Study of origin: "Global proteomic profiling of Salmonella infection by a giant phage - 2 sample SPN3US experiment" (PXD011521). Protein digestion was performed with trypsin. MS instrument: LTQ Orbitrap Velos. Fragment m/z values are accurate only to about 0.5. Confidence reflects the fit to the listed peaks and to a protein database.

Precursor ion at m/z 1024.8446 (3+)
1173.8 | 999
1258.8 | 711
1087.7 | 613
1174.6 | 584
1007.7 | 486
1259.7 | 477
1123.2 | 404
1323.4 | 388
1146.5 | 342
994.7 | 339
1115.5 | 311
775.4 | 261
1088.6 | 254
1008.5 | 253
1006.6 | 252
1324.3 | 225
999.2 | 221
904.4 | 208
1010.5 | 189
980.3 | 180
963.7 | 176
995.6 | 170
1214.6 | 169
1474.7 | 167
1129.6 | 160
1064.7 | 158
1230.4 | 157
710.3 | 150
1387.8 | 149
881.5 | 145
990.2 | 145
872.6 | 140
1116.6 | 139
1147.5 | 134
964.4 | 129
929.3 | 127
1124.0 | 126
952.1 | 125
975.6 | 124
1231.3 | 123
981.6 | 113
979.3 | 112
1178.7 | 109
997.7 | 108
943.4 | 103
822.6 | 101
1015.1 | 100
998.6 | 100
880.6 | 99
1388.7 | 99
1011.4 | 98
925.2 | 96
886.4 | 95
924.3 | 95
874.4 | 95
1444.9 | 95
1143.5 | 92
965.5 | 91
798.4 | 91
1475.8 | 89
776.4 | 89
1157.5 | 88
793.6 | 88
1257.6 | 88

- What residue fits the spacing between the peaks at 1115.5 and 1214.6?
  The gap amounts to 99.1; the matching residue is valine (V) at residue mass 99.1.

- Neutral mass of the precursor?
  The neutral mass is 3071.512 Da, from (m/z − 1.00728) × 3.

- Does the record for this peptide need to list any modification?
  No, none.

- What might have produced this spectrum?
  ALNEEGITAWMLTGAYHVPSPTITGSVEK
Confidence: 0.99

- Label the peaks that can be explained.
  1173.8 is y22++ | 1258.8 is y24++ | 1087.7 is y20++ | 1123.2 is y21++ | 1323.4 is y25++ | 994.7 is y19++ | 1115.5 is y11 | 1214.6 is y12 | 1230.4 is y23++ | 710.3 is b7-NH3 | 1387.8 is y26++ | 881.5 is b9-H2O | 872.6 is y17++ | 1116.6 is y11 iso1 | 929.3 is y18++ | 1444.9 is y27++ | 793.6 is y15++

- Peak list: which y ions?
  y11, y12, y15, y17, y18, y19, y20, y21, y22, y23, y24, y25, y26 and y27.